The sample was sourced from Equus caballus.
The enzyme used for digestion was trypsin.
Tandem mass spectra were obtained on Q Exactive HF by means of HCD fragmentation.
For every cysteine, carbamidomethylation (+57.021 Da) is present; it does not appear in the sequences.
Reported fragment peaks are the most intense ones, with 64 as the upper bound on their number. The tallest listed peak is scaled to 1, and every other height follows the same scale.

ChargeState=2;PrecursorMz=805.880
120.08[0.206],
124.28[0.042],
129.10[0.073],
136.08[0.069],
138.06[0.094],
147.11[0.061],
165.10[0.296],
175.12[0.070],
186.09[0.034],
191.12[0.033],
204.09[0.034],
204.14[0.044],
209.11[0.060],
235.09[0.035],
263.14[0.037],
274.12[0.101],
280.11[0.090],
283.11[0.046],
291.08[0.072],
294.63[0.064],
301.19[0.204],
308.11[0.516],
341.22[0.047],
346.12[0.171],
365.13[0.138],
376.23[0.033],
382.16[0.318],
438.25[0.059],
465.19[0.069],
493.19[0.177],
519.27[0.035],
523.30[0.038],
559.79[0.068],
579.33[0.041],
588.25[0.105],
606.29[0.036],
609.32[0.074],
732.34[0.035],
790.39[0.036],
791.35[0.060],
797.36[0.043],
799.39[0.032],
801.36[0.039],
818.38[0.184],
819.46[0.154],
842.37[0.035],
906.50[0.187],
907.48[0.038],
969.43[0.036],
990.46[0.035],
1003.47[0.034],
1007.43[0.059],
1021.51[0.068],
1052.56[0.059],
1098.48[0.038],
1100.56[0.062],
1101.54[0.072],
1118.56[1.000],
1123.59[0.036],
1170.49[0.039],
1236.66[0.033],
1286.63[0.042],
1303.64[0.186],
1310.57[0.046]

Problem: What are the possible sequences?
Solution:
- FCGQPDSPLGNHPGK [almost certain]

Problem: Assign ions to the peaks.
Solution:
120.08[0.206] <imm(F)>,
124.28[0.042] <?>,
129.10[0.073] <y1-H2O>,
136.08[0.069] <?>,
138.06[0.094] <?>,
147.11[0.061] <y1>,
165.10[0.296] <?>,
175.12[0.070] <?>,
186.09[0.034] <GQ internal>,
191.12[0.033] <?>,
204.09[0.034] <?>,
204.14[0.044] <y2>,
209.11[0.060] <?>,
235.09[0.035] <?>,
263.14[0.037] <?>,
274.12[0.101] <?>,
280.11[0.090] <a2>,
283.11[0.046] <?>,
291.08[0.072] <?>,
294.63[0.064] <?>,
301.19[0.204] <y3>,
308.11[0.516] <b2>,
341.22[0.047] <?>,
346.12[0.171] <CGQ internal>,
365.13[0.138] <b3>,
376.23[0.033] <?>,
382.16[0.318] <?>,
438.25[0.059] <y4>,
465.19[0.069] <a4>,
493.19[0.177] <b4>,
519.27[0.035] <PLGNH internal>,
523.30[0.038] <?>,
559.79[0.068] <y11 2+>,
579.33[0.041] <?>,
588.25[0.105] <?>,
606.29[0.036] <?>,
609.32[0.074] <y6>,
732.34[0.035] <y14 2+>,
790.39[0.036] <?>,
791.35[0.060] <?>,
797.36[0.043] <p-NH3 2+>,
799.39[0.032] <?>,
801.36[0.039] <?>,
818.38[0.184] <?>,
819.46[0.154] <y8>,
842.37[0.035] <?>,
906.50[0.187] <?>,
907.48[0.038] <?>,
969.43[0.036] <?>,
990.46[0.035] <?>,
1003.47[0.034] <?>,
1007.43[0.059] <?>,
1021.51[0.068] <y10>,
1052.56[0.059] <?>,
1098.48[0.038] <?>,
1100.56[0.062] <y11-H2O>,
1101.54[0.072] <y11-NH3>,
1118.56[1.000] <y11>,
1123.59[0.036] <?>,
1170.49[0.039] <?>,
1236.66[0.033] <?>,
1286.63[0.042] <?>,
1303.64[0.186] <y13>,
1310.57[0.046] <b12>